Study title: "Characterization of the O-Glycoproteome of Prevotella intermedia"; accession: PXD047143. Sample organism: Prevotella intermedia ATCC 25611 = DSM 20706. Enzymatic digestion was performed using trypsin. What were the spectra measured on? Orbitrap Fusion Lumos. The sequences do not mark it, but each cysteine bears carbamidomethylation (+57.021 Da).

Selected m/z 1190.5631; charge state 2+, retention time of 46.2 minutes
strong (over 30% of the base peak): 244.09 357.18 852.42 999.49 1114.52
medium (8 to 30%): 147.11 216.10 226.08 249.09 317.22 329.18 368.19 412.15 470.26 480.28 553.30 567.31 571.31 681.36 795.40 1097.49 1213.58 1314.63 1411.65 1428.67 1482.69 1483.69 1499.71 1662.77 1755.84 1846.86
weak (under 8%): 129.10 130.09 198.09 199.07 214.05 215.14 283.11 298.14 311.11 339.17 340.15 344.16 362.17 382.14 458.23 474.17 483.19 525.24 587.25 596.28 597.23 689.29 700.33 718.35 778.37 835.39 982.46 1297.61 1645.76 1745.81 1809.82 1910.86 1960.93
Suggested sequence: NEILTM[+15.9949]YANTVDFGNNSYGIK
Reliability: near certain
Modified residues: oxidation on M6; Chemical formula: C104H158N26O36S; Calculated mass: 2379.1053 Da; Error: +2.7 ppm; Explained intensity: 91%; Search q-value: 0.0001; Neutral mass: 2379.112 Da; Residues the ladder does not order: N1-E2, G19-I20
Ion assignments: {"147.11": "y1+", "317.22": "y3+", "480.28": "y4+", "567.31": "y5+", "681.36": "y6+", "795.40": "y7+", "852.42": "y8+", "999.49": "y9+", "1114.52": "y10+", "1213.58": "y11+", "1314.63": "y12+", "1428.67": "y13+", "1499.71": "y14+", "1662.77": "y15+", "1809.82": "y16+", "1910.86": "y17+", "244.09": "b2+", "357.18": "b3+", "470.26": "b4+", "571.31": "b5+", "718.35": "b6+", "129.10": "y1-H2O+", "130.09": "y1-NH3+", "778.37": "y7-NH3+", "835.39": "y8-NH3+", "982.46": "y9-NH3+", "1097.49": "y10-NH3+", "1297.61": "y12-NH3+", "1411.65": "y13-NH3+", "1482.69": "y14-NH3+", "1645.76": "y15-NH3+", "1745.81": "y16-CH4SO+", "1846.86": "y17-CH4SO+", "226.08": "b2-H2O+", "339.17": "b3-H2O+", "340.15": "b3-NH3+", "553.30": "b5-H2O+", "700.33": "b6-H2O+", "216.10": "a2+", "329.18": "a3+", "215.14": "internal LT", "249.09": "internal TM[+15.9949]", "283.11": "internal M[+15.9949]Y-CO", "311.11": "internal M[+15.9949]Y", "344.16": "internal LTM[+15.9949]-H2O", "362.17": "internal LTM[+15.9949]", "382.14": "internal M[+15.9949]YA", "412.15": "internal TM[+15.9949]Y", "483.19": "internal TM[+15.9949]YA", "525.24": "internal LTM[+15.9949]Y", "1483.69": "y14-NH3+ M+1"}